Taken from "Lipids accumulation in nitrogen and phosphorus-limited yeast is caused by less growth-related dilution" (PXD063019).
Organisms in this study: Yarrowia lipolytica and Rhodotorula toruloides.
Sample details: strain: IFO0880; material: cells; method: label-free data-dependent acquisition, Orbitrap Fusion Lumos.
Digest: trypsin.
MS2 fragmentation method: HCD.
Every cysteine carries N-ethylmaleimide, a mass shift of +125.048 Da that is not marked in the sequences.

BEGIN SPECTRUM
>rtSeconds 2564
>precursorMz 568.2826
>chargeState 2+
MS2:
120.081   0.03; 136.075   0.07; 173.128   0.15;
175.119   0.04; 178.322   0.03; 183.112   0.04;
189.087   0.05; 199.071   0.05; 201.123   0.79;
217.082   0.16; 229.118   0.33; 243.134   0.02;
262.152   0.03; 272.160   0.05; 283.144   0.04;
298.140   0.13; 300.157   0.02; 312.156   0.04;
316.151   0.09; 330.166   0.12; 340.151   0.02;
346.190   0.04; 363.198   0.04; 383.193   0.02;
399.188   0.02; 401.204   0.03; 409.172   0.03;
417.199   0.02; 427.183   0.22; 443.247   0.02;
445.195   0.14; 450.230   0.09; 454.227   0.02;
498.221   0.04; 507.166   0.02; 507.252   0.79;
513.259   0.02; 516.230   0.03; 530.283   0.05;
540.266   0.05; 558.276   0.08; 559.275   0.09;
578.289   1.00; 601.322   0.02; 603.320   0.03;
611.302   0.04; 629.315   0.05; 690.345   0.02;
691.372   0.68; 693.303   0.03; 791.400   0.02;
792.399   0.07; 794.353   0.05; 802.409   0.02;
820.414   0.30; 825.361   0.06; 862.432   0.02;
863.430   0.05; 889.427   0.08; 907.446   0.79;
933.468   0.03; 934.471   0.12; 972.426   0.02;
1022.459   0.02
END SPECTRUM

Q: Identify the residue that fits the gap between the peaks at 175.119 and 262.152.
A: Gap: 87.033 | Match: serine (S) | Residue mass: 87.032

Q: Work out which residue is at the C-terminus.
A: R, that is, arginine.

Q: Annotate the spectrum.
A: 175.119 (y1), 189.087 (internal ST), 199.071 (internal SE-H2O), 201.123 (a2), 217.082 (internal SE), 229.118 (b2), 243.134 (internal EL), 262.152 (y2), 298.140 (b3-H2O), 312.156 (internal LSE-H2O), 316.151 (b3), 330.166 (internal LSE), 346.190 (y7++), 363.198 (y3), 401.204 (internal SELA), 417.199 (a4), 427.183 (b4-H2O), 443.247 (internal LSEL), 445.195 (b4), 450.230 (y4), 454.227 (y9++), 507.252 (y5), 530.283 (a5), 540.266 (b5-H2O), 558.276 (b5), 559.275 (prec-H2O++), 578.289 (y6), 601.322 (a6), 611.302 (b6-H2O), 629.315 (b6), 691.372 (y7), 802.409 (y8-H2O), 820.414 (y8), 907.446 (y9)

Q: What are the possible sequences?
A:
* DLSELAGSTSR (prob. 99%)

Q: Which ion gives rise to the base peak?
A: The peak at m/z 578.289 is the ion y6, which here means the last 6 residues (AGSTSR), charge 1+.

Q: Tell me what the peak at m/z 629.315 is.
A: m/z 629.315 corresponds to b6, i.e. the first 6 residues (DLSELA), charge 1+.

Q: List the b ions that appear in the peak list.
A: b2, b3, b4, b5 and b6.

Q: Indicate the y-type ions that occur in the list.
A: y1, y2, y3, y4, y5, y6, y7, y8 and y9.